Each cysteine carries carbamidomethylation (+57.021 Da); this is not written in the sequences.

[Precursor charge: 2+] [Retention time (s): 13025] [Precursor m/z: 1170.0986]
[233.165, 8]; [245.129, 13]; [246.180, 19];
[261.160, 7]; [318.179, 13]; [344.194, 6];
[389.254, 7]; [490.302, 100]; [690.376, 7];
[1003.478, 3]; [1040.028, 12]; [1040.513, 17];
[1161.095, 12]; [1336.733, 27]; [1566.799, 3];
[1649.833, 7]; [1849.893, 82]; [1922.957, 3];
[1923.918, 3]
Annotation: {"233.165": "a2", "245.129": "PF internal", "246.180": "y2", "261.160": "b2", "318.179": "b3", "490.302": "y4", "690.376": "y6", "1003.478": "b10", "1040.028": "y19^2", "1161.095": "p-H2O^2", "1336.733": "y11", "1566.799": "y13", "1649.833": "b15", "1849.893": "b17", "1922.957": "y17"}
Best hit: FIGVGEGIDDLRTFEAEPFVK
Assignment confidence: 90%
Elemental formula: C108H163N25O33 | Explained intensity: 90% | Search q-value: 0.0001 | Source protein: Signal recognition particle receptor FtsY (ftsY, Q88CR9) | Protein positions: 467-487 | Observed mass: 2338.183 Da

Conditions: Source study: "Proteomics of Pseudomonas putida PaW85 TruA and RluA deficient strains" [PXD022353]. organism=Pseudomonas putida KT2440. Conditions of this sample: strain: PaW85 (KT2440 isogenic); material: whole cells; genotype: truA deletion; medium: M9 glucose + casamino acids; time: mid-log phase. Digested with trypsin. Acquired on LTQ Orbitrap XL.